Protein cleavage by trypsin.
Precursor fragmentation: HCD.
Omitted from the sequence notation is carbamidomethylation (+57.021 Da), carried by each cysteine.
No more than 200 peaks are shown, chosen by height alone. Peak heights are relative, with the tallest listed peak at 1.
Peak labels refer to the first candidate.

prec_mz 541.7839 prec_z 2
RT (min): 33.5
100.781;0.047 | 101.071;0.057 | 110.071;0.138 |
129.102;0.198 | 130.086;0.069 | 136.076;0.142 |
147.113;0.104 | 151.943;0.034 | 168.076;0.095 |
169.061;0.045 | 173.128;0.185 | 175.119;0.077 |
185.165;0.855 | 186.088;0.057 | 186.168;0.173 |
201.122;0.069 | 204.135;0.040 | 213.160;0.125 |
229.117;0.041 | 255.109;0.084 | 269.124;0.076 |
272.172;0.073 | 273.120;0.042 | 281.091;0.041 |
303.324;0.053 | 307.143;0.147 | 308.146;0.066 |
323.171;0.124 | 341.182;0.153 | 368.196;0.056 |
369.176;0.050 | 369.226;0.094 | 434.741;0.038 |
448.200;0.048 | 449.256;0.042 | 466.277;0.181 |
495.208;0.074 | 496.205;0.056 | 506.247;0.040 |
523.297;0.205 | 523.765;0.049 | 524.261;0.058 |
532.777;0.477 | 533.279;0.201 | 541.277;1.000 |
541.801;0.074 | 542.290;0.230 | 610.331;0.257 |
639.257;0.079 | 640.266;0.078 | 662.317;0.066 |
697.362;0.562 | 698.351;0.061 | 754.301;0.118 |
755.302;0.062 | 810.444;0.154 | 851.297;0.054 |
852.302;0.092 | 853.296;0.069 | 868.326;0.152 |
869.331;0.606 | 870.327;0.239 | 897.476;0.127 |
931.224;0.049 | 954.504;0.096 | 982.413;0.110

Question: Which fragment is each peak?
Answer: 101.071: a1, 168.076: b2-H2O, 169.061: b2-NH3, 175.119: y1, 186.088: b2, 255.109: b3-H2O, 272.172: y2, 273.120: b3, 368.196: b4-H2O, 369.176: b4-NH3, 369.226: y3, 449.256: y4-NH3, 466.277: y4, 523.297: y5, 532.777: parent-H2O++, 533.279: parent-H2O++ M+1, 610.331: y6, 697.362: y7, 810.444: y8, 897.476: y9, 954.504: y10

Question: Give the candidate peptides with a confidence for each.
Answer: QGSISSGPPPR [very high, 99%]

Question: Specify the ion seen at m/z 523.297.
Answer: Assignment for m/z 523.297: y5, i.e. the last 5 residues (GPPPR), charge 1+.

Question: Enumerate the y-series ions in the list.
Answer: y1, y2, y3, y4, y5, y6, y7, y8, y9 and y10.

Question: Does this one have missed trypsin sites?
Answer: Missed sites: 0.